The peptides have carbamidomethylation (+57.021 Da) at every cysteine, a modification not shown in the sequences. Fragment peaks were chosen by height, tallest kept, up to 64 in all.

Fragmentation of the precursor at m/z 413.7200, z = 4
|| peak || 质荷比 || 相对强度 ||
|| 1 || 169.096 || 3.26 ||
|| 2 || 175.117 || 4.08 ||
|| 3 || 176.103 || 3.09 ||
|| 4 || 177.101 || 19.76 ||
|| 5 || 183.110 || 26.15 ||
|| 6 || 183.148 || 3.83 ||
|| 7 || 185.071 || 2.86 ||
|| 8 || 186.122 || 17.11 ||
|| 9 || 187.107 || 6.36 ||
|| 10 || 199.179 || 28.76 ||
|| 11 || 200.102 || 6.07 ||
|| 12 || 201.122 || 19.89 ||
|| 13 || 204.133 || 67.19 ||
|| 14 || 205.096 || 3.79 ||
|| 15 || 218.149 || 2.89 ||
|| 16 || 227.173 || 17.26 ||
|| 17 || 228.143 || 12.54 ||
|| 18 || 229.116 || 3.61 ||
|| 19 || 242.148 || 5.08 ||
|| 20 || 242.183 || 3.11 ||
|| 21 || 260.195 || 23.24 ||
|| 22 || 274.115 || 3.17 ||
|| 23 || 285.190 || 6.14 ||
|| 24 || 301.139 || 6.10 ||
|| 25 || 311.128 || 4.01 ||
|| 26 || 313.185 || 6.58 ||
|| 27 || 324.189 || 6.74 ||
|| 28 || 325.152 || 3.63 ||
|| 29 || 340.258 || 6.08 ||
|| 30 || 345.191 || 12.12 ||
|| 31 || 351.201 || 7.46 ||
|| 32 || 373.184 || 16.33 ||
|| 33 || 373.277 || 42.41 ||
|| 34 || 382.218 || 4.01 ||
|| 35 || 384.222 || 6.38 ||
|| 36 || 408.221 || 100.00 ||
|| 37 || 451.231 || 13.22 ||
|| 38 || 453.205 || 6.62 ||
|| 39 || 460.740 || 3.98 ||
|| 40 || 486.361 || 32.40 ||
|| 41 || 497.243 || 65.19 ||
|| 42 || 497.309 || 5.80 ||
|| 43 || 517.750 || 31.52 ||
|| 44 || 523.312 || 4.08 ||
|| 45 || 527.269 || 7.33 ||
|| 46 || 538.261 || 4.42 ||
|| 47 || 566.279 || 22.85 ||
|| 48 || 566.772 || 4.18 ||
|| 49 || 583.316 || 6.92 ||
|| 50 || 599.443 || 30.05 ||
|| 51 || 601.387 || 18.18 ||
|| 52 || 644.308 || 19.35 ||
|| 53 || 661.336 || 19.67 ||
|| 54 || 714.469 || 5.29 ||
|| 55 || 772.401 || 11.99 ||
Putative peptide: RAPGDFKFDPLGFGK
P(correct): 99%
Other possibilities: none
Mods: none; Matched intensity: 50%; Backbone bonds with an ion: 10 of 14; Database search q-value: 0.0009; Stretches of unproven order: R1-A2, P3-G4, F8-D9, G14-K15
Peaks accounted for: 169.096 -> AP internal, 176.103 -> y3++, 177.101 -> GF-CO internal, 186.122 -> y2-H2O, 187.107 -> y2-NH3, 204.133 -> y2, 205.096 -> GF internal, 228.143 -> b2, 351.201 -> y3, 382.218 -> b4, 408.221 -> y4, 451.231 -> b8-H2O++, 497.243 -> b5, 517.750 -> b9++, 538.261 -> DFKF internal, 566.279 -> b10++, 644.308 -> b6, 772.401 -> b7

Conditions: Protease used: trypsin. The experiment used Q Exactive as its mass spectrometer.